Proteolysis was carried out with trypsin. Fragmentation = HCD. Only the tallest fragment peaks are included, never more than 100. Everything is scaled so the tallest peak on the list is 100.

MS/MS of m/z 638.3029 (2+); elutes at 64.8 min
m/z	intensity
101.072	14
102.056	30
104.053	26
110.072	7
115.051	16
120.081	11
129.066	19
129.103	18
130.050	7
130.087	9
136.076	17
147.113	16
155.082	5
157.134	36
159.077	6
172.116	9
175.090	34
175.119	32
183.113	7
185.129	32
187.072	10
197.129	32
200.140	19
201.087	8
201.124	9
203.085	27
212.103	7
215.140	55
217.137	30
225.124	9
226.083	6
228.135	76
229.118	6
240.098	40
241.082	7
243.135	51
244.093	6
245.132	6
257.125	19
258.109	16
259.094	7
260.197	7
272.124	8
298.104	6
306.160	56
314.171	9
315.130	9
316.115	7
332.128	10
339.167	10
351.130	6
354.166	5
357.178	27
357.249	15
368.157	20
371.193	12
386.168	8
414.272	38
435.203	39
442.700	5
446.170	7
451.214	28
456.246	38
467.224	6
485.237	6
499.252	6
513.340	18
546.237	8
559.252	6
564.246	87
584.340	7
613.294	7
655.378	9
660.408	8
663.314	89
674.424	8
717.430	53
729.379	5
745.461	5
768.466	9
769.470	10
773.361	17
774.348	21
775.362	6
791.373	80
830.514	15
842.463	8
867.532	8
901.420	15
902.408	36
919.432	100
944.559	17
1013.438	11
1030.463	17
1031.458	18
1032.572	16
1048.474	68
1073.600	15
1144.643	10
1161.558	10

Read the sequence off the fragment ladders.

The precursor appears at m/z 638.3029 with charge 2+; its neutral mass is 1274.591 Da.

Start at 19.018 (water plus a proton) and follow the y series from the C-terminus:
y1 175.119: +156.101 = R
y2 306.160: +131.041 = M
y3 435.203: +129.043 = E
y4 564.246: +129.043 = E
y5 663.314: +99.068 = V
y6 791.373: +128.059 = Q
y7 919.432: +128.059 = Q
y8 1048.474: +129.042 = E
y9 1161.558: +113.084 = L/I
Last y ion to MH+: 114.04 = tentatively N, or G + G

b-ion ladder, read starting at the N-terminus, from a single proton (1.007):
b(n) 115.051: +114.044 = tentatively N, or G + G
b(n) 228.135: +113.084 = L/I
b(n) 357.178: +129.043 = E
b(n) 485.237: +128.059 = Q
b(n) 613.294: +128.057 = Q

Sequence with mass gaps: [gap 114.044]LEQQVEEMR. I and L are not distinguished.

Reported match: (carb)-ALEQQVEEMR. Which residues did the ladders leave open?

114.044: (carb)-A, 114.043 by calculation
Whole peptide: calculated 1274.593 Da, measured 1274.591.

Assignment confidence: 0.99
Peaks accounted for:
- 101.07: imm. Q
- 102.06: imm. E
- 104.05: imm. M
- 115.05: b1
- 175.12: y1
- 200.14: a2
- 201.12: internal VE-CO
- 215.14: internal LE-CO
- 225.12: internal LE-H2O
- 228.14: b2
- 229.12: internal VE
- 240.10: internal EQ-H2O
- 241.08: internal EE-H2O
- 243.14: internal LE
- 257.13: internal QQ
- 258.11: internal EQ
- 259.09: internal EE
- 306.16: y2
- 339.17: b3-H2O
- 357.18: b3
- 368.16: internal EQQ-H2O
- 371.19: internal LEQ
- 386.17: internal EQQ
- 435.20: y3
- 451.21: y7-H2O^2+
- 467.22: b4-H2O
- 485.24: b4
- 499.25: internal LEQQ
- 546.24: y4-H2O
- 564.25: y4
- 613.29: b5
- 663.31: y5
- 773.36: y6-H2O
- 774.35: y6-NH3
- 791.37: y6
- 901.42: y7-H2O
- 902.41: y7-NH3
- 919.43: y7
- 1030.46: y8-H2O
- 1031.46: y8-NH3
- 1048.47: y8
- 1161.56: y9